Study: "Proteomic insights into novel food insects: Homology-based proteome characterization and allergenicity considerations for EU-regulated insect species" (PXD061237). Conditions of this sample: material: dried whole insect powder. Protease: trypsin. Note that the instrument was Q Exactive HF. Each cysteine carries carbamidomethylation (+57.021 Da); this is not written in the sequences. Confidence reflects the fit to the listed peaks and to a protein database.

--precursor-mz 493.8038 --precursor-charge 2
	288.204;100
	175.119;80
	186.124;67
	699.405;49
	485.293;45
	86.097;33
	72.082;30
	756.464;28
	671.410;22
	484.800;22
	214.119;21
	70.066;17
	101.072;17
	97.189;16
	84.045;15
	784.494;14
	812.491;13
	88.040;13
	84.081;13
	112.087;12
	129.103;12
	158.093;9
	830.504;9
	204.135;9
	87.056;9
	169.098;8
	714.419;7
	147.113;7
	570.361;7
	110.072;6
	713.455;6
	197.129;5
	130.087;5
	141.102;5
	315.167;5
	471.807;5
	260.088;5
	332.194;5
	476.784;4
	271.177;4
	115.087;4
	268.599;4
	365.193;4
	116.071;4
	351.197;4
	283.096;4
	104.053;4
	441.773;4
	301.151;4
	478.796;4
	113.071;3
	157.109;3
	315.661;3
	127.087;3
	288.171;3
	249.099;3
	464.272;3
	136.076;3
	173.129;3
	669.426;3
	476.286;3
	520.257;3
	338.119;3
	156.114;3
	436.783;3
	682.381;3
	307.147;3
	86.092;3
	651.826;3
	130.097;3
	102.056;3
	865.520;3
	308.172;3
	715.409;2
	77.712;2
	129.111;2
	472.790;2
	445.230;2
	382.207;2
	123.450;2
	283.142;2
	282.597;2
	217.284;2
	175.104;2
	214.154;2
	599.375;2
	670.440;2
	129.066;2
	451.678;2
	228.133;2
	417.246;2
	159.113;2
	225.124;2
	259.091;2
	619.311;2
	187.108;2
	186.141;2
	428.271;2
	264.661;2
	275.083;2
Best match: NVSVK(+42.05)ELR
Reliability: 0.90
PTMs: trimethylation on K5
Share of listed intensity explained: 67%
Backbone bonds with an ion: 6 of 7
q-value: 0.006
Fragment matches: 72.082: imm. V | 84.045: imm. E-H2O | 86.097: imm. L/I | 87.056: a1 | 102.056: imm. E | 112.087: imm. R-NH3 | 157.109: y1-H2O | 158.093: y1-NH3 | 159.113: internal VS-CO | 169.098: internal VS-H2O | 175.119: y1 | 186.124: a2 | 187.108: internal VS | 214.119: b2 | 271.177: y2-NH3 | 283.142: b3-H2O | 288.204: y2 | 301.151: b3 | 382.207: b4-H2O | 417.246: y3 | 428.271: y7-NH3++ | 436.783: y7++ | 484.800: precursor-H2O++ | 485.293: precursor-NH3++ | 570.361: b5 | 669.426: y5-NH3 | 671.410: a6 | 682.381: b6-NH3 | 699.405: b6 | 756.464: y6-NH3 | 784.494: a7 | 812.491: b7